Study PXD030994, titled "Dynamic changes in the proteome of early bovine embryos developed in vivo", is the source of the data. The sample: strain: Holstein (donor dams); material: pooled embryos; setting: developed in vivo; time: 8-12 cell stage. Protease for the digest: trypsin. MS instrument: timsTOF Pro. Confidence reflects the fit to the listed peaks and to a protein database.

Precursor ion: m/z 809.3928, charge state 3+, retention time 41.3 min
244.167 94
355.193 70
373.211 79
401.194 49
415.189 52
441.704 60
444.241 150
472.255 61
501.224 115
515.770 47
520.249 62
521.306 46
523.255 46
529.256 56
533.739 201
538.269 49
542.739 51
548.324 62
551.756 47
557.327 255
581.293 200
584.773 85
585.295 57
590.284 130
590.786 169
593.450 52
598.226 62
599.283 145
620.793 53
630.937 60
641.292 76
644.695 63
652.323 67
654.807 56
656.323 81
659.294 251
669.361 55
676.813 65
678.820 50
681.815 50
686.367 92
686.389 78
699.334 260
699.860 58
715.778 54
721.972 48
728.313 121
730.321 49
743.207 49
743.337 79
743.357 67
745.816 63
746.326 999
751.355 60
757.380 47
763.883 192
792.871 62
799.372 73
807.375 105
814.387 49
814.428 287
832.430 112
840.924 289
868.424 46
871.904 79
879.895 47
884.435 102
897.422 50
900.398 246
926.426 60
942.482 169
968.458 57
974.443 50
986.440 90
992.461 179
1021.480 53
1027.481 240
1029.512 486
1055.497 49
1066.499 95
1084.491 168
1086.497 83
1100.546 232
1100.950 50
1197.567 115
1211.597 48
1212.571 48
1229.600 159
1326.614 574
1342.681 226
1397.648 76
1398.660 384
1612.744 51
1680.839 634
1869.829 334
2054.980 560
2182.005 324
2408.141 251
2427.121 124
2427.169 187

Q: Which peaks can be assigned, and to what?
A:
y2 244.167
y3 373.211
y4 444.241
y5 557.327
y6 686.367
y7 814.428
y8 942.482
y9 1029.512
y10 1100.546
y11 1229.600
y12 1342.681
y14++ 763.883
y16 1680.839
y16++ 840.924
y17++ 884.435
b5 501.224
b7 659.294
b8 746.326
b10 900.398
b12 1084.491
b12++ 542.739
b13 1197.567
b13++ 599.283
b14 1326.614
b15 1397.648
b15++ 699.334
b17 1612.744
b19 1869.829
b21++ 1027.481
y3-H2O 355.193
y11-H2O 1211.597
y11-NH3 1212.571
b7-H2O 641.292
b8-H2O 728.313
b10-H2O++ 441.704
b12-H2O++ 533.739
b13-H2O++ 590.284
b13-NH3++ 590.786
b14-H2O++ 654.807
b19-H2O++ 926.426
int. ASQQ 415.189
int. PGPSLE 581.293

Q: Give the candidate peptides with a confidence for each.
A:
  KDEGASASPGPSLEASQQELAEPK (0.99)

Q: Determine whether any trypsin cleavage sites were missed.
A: The sequence shows 1: after K1.

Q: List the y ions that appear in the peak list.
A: y2, y3, y4, y5, y6, y7, y8, y9, y10, y11, y12, y14, y16 and y17.

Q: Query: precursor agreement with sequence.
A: The computed m/z is 809.3942; the error is therefore -1.8 ppm.